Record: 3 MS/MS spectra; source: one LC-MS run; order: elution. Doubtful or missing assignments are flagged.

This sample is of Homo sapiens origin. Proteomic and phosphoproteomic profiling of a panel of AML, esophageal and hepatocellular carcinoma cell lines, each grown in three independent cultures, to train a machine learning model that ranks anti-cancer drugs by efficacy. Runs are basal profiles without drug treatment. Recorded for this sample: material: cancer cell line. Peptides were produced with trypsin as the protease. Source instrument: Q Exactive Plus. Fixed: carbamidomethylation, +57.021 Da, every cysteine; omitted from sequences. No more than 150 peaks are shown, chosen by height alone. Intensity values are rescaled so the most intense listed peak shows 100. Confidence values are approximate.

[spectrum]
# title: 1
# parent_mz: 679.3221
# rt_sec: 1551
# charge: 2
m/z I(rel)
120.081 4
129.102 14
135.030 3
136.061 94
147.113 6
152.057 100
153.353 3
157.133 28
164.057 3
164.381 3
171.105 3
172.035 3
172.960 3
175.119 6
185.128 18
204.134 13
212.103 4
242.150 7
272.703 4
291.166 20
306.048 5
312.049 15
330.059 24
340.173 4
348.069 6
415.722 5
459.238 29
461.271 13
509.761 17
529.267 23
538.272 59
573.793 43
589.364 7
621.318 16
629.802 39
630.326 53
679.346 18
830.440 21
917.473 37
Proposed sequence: LAGTSGS[Phospho]DKGLSGK - 95%
Fragment assignments: 538.272 (y12-H3PO4++), 630.326 (p-H3PO4++), 573.793 (y13-H3PO4++), 917.473 (y10-H3PO4), 459.238 (y10-H3PO4++), 157.133 (a2), 830.440 (y9-H3PO4), 291.166 (y3), 185.128 (b2), 509.761 (y11-H3PO4++), 129.102 (y1-H2O), 204.134 (y2), 461.271 (y5), 589.364 (y6), 242.150 (b3), 147.113 (y1), 415.722 (y9-H3PO4++)

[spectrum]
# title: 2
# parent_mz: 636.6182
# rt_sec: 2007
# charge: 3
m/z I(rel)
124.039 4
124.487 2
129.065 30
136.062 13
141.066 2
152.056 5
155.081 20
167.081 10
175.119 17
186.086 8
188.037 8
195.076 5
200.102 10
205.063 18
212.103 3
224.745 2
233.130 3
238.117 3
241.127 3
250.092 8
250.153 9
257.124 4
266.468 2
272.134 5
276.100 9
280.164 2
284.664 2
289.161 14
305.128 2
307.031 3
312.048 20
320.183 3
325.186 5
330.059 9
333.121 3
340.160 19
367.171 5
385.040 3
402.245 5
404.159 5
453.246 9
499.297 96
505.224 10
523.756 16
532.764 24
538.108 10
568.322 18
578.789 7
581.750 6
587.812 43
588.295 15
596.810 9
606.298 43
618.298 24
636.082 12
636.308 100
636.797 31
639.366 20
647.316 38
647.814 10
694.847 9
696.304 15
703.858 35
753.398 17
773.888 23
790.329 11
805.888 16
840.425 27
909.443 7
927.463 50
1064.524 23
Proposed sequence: AGAGM[Oxidation]ITQHSSNAS[Phospho]PINR - 99%
Fragment assignments: 499.297 (y4), 927.463 (y9-H3PO4), 647.316 (y12-H3PO4++), 703.858 (y13-H3PO4++), 129.065 (b2), 840.425 (y8-H3PO4), 532.764 (y10-H3PO4++), 1064.524 (y10-H3PO4), 340.160 (b5-CH4SO), 205.063 (internal-GM[Oxidation]), 568.322 (y5-H3PO4), 175.119 (y1), 753.398 (y7-H3PO4), 805.888 (y15-H3PO4++), 696.304 (y12++), 289.161 (y2), 200.102 (b3), 647.814 (y12-H3PO4++ isotope), 250.153 (y4++), 453.246 (b6-CH4SO), 276.100 (internal-AGM[Oxidation]), 186.086 (internal-NA), 581.750 (y10++), 404.159 (b5), 325.186 (internal-PIN), 367.171 (internal-TQH), 272.134 (y2-NH3), 402.245 (y3), 257.124 (b4), 320.183 (y6-H3PO4++), 333.121 (internal-GAGM[Oxidation]), 284.664 (y5-H3PO4++)

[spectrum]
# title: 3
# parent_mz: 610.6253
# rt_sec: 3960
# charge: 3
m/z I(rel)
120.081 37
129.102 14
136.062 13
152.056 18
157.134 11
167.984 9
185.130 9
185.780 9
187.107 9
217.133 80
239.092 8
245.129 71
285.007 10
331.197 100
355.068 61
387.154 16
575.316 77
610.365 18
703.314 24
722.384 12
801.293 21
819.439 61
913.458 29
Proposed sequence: S[Phospho]ESNRFPLPFPFPSK - 60% or SES[Phospho]NRFPLPFPFPSK - 30%
The doubt is over which residue is modified.
Fragment assignments, assuming the first: 331.197 (y3), 217.133 (internal-FP-CO), 575.316 (y5), 245.129 (internal-FP), 819.439 (y7), 120.081 (imm F), 913.458 (b8-H3PO4), 703.314 (b6-H3PO4), 801.293 (b6), 129.102 (y1-H2O), 722.384 (y6)